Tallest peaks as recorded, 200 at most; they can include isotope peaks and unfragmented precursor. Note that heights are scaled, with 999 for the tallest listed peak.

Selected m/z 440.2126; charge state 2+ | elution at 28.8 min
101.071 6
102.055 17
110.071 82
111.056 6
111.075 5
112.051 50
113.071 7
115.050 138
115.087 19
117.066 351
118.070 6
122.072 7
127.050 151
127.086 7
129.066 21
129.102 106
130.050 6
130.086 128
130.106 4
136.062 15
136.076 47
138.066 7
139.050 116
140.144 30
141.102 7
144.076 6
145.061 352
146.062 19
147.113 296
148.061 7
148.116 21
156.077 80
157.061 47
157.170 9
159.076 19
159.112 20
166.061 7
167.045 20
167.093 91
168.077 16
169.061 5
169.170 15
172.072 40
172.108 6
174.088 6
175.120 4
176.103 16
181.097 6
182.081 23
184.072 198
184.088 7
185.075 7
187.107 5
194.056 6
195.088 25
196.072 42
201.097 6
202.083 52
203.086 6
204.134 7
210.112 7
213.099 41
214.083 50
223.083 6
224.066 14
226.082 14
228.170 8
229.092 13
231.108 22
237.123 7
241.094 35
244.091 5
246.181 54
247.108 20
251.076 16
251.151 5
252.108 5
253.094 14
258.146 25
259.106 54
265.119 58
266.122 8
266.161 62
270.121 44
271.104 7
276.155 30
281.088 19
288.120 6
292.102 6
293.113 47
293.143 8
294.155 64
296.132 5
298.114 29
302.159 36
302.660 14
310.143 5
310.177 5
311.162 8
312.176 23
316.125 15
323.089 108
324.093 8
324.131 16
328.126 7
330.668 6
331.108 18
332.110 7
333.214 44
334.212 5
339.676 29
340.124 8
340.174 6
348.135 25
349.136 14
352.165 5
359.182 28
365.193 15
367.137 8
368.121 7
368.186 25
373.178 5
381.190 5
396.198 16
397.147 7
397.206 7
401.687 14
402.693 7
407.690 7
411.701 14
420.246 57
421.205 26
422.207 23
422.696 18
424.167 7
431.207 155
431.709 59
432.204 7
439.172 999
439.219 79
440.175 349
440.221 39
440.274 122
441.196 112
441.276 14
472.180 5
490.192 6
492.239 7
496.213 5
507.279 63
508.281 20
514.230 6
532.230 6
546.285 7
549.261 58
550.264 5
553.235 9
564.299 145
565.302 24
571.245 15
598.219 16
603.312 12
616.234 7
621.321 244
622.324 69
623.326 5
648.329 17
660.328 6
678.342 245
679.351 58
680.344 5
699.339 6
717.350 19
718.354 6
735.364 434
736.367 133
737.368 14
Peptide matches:
1. GSGGGGSSSVK | very high
Modified residues: none
Precursor error: +1.4 ppm
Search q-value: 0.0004
Observed mass: 878.411 Da
Peptide ends: one end was not made by the enzyme
Order not shown by the fragments: none
Peak assignments:
- 147.113: y1
- 246.181: y2
- 333.214: y3
- 420.246: y4
- 507.279: y5
- 564.299: y6
- 621.321: y7
- 311.162: y7^2+
- 678.342: y8
- 339.676: y8^2+
- 735.364: y9
- 368.186: y9^2+
- 411.701: y10^2+
- 145.061: b2
- 202.083: b3
- 259.106: b4
- 316.125: b5
- 129.102: y1-H2O
- 130.086: y1-NH3
- 228.170: y2-H2O
- 546.285: y6-H2O
- 603.312: y7-H2O
- 302.159: y7-H2O^2+
- 660.328: y8-H2O
- 330.668: y8-H2O^2+
- 717.350: y9-H2O
- 359.182: y9-H2O^2+
- 127.050: b2-H2O
- 184.072: b3-H2O
- 241.094: b4-H2O
- 298.114: b5-H2O
- 616.234: b9-H2O
- 117.066: a2
- 174.088: a3
- 231.108: a4
- 431.207: parent-H2O^2+
- 115.050: int(GG)
- 159.112: int(SV-CO)
- 172.072: int(GGG)
- 187.107: int(SV)
- 229.092: int(GGGG)
- 118.070: a2 isotope
- 130.106: y1-H2O isotope
- 146.062: b2 isotope
- 148.116: y1 isotope
- 185.075: b3-H2O isotope
- 203.086: b3 isotope
- 302.660: y7-H2O^2+ isotope
- 340.174: y8^2+ isotope
- 431.709: parent-H2O^2+ isotope
- 508.281: y5 isotope
- 565.302: y6 isotope
- 622.324: y7 isotope
- 623.326: y7 2nd isotope
- 679.351: y8 isotope
- 718.354: y9-H2O isotope
- 736.367: y9 isotope
- 737.368: y9 2nd isotope

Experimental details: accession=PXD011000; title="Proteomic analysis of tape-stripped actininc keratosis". Sample organism: Homo sapiens. Recorded for this sample: material: skin stratum corneum (tape strip); clinical group: normal skin. Protein cleavage by trypsin. Spectra were acquired by HCD fragmentation; the instrument was Q Exactive.